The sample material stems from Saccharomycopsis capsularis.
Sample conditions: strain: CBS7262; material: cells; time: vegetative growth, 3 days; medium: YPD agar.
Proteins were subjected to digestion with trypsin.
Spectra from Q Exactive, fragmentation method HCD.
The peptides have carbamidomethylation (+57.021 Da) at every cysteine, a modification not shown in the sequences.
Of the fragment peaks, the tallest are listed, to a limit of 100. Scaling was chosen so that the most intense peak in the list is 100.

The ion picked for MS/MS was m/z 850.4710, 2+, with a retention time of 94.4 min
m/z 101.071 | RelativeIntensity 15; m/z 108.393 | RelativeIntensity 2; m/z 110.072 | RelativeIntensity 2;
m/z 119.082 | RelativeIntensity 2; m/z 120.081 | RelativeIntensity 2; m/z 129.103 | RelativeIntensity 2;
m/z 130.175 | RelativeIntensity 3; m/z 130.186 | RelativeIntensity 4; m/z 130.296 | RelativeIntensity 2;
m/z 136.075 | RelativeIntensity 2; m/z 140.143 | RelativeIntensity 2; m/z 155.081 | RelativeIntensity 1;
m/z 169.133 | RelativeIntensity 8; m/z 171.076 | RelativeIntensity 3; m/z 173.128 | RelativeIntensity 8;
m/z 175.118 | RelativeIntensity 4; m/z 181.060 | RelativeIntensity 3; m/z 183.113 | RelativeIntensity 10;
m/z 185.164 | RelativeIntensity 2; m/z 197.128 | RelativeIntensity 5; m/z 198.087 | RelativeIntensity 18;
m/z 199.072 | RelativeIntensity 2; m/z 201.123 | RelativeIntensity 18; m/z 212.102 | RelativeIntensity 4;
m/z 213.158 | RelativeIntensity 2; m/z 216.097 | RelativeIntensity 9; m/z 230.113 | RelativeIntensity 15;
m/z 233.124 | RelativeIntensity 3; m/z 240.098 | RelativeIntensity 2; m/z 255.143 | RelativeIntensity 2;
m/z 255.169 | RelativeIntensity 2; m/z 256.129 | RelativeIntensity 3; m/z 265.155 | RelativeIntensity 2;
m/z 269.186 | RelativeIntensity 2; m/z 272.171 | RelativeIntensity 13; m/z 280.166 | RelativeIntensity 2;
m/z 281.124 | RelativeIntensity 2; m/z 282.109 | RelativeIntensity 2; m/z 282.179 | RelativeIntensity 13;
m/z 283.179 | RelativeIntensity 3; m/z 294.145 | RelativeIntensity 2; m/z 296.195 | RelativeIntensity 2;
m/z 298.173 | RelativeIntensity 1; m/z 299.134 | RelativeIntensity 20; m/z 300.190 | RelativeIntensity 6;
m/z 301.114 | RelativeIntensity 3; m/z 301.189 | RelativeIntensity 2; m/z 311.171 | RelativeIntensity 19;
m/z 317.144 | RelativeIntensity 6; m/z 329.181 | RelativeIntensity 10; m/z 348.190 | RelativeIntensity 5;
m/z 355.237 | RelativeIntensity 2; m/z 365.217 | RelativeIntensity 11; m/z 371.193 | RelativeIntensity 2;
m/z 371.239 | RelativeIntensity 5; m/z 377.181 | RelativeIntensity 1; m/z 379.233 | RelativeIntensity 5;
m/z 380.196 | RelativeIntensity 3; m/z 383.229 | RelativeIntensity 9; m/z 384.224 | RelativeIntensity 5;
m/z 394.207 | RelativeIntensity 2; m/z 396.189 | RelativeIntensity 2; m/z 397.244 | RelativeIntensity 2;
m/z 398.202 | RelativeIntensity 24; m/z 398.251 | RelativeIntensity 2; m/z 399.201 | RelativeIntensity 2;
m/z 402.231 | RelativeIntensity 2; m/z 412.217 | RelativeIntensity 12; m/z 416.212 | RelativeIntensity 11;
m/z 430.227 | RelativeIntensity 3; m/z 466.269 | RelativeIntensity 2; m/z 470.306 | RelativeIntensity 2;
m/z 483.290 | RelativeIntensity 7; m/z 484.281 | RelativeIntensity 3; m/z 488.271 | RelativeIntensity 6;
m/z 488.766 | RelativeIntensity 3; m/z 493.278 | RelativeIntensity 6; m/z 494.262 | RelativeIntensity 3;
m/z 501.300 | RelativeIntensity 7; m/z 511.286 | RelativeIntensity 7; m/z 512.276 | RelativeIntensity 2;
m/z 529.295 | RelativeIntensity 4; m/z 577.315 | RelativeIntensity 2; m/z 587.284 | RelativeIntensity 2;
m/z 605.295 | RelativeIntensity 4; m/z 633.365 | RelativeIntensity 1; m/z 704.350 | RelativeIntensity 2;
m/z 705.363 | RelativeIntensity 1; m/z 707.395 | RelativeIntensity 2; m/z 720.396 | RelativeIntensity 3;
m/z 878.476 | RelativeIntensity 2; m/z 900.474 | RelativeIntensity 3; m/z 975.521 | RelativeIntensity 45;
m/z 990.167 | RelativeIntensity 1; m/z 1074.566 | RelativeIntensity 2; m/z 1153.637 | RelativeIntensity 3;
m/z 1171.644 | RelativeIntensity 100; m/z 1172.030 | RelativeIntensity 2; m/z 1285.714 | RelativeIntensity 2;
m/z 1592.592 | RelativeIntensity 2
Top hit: VTQSLPVPGTSYVVPR
Conf.: 0.99
Molecular formula: C77H126N20O23; Mass error: -1.8 ppm; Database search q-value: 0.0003; From protein: sterol 14alpha-demethylase (DASC09_039940, A0AAV5QPJ8); Residues whose order the peaks leave open: V1-T2, P6-V7, G9-T10
Identified fragments:
mz,ion
1171.644,y11+
975.521,y9+
398.202,b4-H2O+
299.134,internal TQS-H2O
311.171,b3-H2O+
201.123,b2+
198.087,internal QS-H2O
230.113,internal TQ
101.071,Imm-Q
272.171,y2+
416.212,b4+
183.113,b2-H2O+
329.181,b3+
216.097,internal QS
169.133,internal PV-CO
173.128,a2+
511.286,b5-H2O+
501.300,a5+
317.144,internal TQS
371.239,y3+
197.128,internal PV
529.295,b5+
212.102,internal TQ-H2O
175.118,y1+
720.396,y6+
430.227,internal TQSL
1153.637,y11-H2O+
256.129,internal PGT
280.166,internal SLP-H2O
136.075,Imm-Y
397.244,internal SLPV
470.306,y4+
296.195,internal VVP
878.476,y8+
301.189,a3+
255.143,y2-NH3+
577.315,y11-H2O++
155.081,internal PG
633.365,y5+
298.173,internal SLP